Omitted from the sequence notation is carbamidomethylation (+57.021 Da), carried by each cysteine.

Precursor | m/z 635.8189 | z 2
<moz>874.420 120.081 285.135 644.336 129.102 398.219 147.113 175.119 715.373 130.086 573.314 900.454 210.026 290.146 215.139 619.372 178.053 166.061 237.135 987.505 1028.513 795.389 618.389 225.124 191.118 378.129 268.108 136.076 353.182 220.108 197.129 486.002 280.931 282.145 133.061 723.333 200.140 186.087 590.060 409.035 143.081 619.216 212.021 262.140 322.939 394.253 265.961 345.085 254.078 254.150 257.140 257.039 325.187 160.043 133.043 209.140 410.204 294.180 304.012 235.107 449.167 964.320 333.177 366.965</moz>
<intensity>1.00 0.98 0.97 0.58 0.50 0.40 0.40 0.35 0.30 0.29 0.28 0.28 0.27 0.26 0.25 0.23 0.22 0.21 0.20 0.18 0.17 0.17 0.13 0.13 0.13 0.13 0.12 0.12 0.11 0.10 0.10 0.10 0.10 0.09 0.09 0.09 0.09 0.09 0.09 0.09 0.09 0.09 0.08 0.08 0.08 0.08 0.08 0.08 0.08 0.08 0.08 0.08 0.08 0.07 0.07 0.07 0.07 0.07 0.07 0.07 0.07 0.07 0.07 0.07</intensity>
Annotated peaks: 175.119 -> y1 +R, 290.146 -> y2 +D, 644.336 -> y6, 715.373 -> y7 +A, 900.454 -> y9 +GQ, 1028.513 -> y11 +GA, 225.124 -> b2-H2O, 282.145 -> b3-H2O, 353.182 -> b4-H2O, 410.204 -> b5-H2O, 215.139 -> a2, 186.087 -> internal-GAG
Peptide candidates:
  ELGAGQAPSLGDR: probable
Modifications: none | Monoisotopic mass: 1269.6313 Da | Precursor mass error: -6.4 ppm | Bonds covered: 6 of 12 | Organism: Homo sapiens | Measured neutral mass: 1269.623 Da | Residues whose order the peaks leave open: E1-L2, G3-A4, G5-Q6, P8-G11

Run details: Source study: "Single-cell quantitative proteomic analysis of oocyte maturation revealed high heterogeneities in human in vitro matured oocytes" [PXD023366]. The sample was obtained from Homo sapiens. Sample details: material: oocyte (single cell); time: metaphase II; treatment: in vitro maturation. Peptides were produced with trypsin as the protease. Note that the data were acquired on Q Exactive HF with HCD fragmentation.